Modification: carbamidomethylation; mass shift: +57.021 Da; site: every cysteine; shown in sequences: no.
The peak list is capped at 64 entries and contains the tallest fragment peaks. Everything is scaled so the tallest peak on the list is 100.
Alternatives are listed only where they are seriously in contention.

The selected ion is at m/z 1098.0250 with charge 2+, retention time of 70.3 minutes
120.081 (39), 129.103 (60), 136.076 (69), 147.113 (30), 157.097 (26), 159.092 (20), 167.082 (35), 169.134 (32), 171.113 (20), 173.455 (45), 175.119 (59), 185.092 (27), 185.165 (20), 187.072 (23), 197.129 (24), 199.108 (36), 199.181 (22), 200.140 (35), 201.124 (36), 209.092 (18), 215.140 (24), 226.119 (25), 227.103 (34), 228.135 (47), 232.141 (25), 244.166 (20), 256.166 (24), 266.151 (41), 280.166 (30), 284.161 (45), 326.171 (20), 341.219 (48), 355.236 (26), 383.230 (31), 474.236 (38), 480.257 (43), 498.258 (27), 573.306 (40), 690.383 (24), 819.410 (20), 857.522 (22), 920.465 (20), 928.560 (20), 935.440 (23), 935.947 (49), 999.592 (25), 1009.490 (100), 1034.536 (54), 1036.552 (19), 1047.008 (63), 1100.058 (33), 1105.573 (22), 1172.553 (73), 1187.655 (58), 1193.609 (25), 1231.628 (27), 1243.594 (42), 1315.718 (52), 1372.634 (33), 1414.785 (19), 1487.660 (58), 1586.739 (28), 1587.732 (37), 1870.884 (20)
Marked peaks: 175.119 -> y1, 232.141 -> y2, 480.257 -> y4, 1009.490 -> y9, 1172.553 -> y10, 1372.634 -> y12, 1487.660 -> y13, 1586.739 -> y14, 935.440 -> y17^2, 227.103 -> b2, 326.171 -> b3, 1243.594 -> b12, 209.092 -> b2-18, 690.383 -> b7-18, 199.108 -> a2, 266.151 -> internal VPS-18, 284.161 -> internal VPS, 383.230 -> internal VPSV, 498.258 -> internal PSVVD, 120.081 -> Imm-F, 136.076 -> Imm-Y, 935.947 -> y17^2 isotope, 1587.732 -> y14 isotope
Possible peptides: {"EPVPSVVDEAYGMNNITFGR": 0.99}
Molecular formula: C96H147N25O32S
Bond coverage: 11 of 19
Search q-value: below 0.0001

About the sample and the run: The sample: organism: mouse cecal microbiota; treatment: 100% U-13C glucose labelling; medium: deoxygenated M9 medium with 0.3 g/L sodium thioglycolate; setting: anaerobic incubation. The digesting enzyme was trypsin. The fragmentation method was HCD, and the measurements were made on Orbitrap Fusion Lumos.